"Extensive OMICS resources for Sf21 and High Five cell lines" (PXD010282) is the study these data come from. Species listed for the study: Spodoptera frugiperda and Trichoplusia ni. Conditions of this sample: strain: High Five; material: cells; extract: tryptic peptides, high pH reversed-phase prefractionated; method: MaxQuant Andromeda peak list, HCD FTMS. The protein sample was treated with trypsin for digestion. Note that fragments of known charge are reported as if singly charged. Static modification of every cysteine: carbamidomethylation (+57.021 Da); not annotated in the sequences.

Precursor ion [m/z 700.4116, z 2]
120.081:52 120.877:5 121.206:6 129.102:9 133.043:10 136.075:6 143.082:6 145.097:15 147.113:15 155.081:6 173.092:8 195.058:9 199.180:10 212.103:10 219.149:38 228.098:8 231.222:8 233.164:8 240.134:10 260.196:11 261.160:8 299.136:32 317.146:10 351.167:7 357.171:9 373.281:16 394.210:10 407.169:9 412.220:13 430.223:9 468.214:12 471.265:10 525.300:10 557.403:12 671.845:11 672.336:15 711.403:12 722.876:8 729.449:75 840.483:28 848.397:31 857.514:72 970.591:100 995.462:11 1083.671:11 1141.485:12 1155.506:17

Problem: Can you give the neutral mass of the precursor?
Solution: The value is 1398.809 Da, the product of (m/z − 1.00728) and 2.

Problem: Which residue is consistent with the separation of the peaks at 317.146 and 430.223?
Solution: Gap of 113.077 observed, consistent with residue mass 113.084 for leucine or isoleucine (L/I).

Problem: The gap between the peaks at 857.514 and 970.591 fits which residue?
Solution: Difference 113.077, in line with leucine or isoleucine (L/I) (residue mass 113.084).

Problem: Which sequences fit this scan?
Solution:
  ATGSLLQGDALLIK (high)

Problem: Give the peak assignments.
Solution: 129.10 = y1-H2O; 145.10 = a2; 147.11 = y1; 155.08 = b2-H2O; 173.09 = b2; 212.10 = b3-H2O; 260.20 = y2; 299.14 = b4-H2O; 317.15 = b4; 373.28 = y3; 412.22 = b5-H2O; 430.22 = b5; 525.30 = b6-H2O; 557.40 = y5; 729.45 = y7; 840.48 = y8-NH3; 857.51 = y8; 970.59 = y9; 1083.67 = y10

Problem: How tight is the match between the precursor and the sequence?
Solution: Compared with the calculated m/z (700.4114), the error amounts to +0.3 ppm.